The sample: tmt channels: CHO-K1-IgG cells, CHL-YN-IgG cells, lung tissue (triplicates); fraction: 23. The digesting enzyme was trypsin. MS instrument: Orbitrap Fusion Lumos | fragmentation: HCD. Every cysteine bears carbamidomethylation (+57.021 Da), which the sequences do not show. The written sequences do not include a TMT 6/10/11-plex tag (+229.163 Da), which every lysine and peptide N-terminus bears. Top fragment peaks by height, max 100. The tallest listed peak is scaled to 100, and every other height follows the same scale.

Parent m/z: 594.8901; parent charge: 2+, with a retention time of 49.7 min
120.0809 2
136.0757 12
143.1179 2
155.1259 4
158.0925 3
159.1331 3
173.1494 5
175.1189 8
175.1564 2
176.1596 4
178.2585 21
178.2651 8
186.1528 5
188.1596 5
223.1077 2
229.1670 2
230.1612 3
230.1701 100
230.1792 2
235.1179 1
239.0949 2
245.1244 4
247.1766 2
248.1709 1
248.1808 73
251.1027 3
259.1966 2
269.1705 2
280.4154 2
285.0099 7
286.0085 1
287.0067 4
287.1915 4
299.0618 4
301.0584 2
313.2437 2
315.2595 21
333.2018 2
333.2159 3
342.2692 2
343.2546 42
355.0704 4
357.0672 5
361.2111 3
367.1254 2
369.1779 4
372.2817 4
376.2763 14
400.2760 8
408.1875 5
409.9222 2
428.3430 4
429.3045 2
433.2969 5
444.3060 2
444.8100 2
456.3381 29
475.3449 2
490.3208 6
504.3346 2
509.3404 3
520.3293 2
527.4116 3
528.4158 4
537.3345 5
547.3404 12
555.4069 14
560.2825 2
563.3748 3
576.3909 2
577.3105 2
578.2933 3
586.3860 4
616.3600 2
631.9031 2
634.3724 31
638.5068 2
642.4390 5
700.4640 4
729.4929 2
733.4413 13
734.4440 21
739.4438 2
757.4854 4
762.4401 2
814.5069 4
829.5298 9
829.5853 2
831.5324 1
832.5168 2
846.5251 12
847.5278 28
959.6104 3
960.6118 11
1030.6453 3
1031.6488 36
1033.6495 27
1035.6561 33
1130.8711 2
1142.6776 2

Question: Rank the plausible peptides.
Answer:
  LLVSGGGK (almost certain)

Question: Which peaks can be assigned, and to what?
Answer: 230.1701 -> tag ion; 315.2595 -> a1; 343.2546 -> b1; 376.2763 -> y1; 428.3430 -> a2; 433.2969 -> y2; 456.3381 -> b2; 490.3208 -> y3; 527.4116 -> a3; 547.3404 -> y4; 555.4069 -> b3; 616.3600 -> y5-H2O; 634.3724 -> y5; 642.4390 -> b4; 733.4413 -> y6; 846.5251 -> y7

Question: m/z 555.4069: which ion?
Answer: The peak at m/z 555.4069 comes from b3, that is, the first 3 residues (LLV), charge 1+.

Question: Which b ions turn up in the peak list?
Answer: b1, b2, b3 and b4.